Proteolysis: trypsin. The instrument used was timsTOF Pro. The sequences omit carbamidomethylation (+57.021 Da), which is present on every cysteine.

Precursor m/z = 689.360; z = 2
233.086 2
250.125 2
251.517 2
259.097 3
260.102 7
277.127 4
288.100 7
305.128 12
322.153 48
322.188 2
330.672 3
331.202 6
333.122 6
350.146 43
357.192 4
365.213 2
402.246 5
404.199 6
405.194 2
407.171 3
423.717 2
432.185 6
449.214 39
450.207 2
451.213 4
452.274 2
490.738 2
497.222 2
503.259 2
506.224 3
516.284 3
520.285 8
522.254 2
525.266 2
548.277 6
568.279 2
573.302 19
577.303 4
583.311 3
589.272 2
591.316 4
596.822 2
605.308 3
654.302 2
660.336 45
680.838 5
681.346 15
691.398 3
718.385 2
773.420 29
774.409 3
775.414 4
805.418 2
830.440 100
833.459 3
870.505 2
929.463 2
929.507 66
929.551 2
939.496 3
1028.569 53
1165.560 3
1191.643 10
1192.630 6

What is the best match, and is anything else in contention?
WYVVGLSGNAVGR [secure]

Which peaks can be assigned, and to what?
  322.153 a2
  330.672 y7++
  331.202 y3
  350.146 b2
  402.246 y4
  449.214 b3
  516.284 y5
  520.285 a4
  548.277 b4
  573.302 y6
  605.308 b5
  660.336 y7
  718.385 b6
  773.420 y8
  805.418 b7
  830.440 y9
  929.507 y10
  1028.569 y11
  1191.643 y12

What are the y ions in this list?
y3, y4, y5, y6, y7, y8, y9, y10, y11 and y12.

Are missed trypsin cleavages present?
Missed cleavages: none.

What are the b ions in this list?
b2, b3, b4, b5, b6 and b7.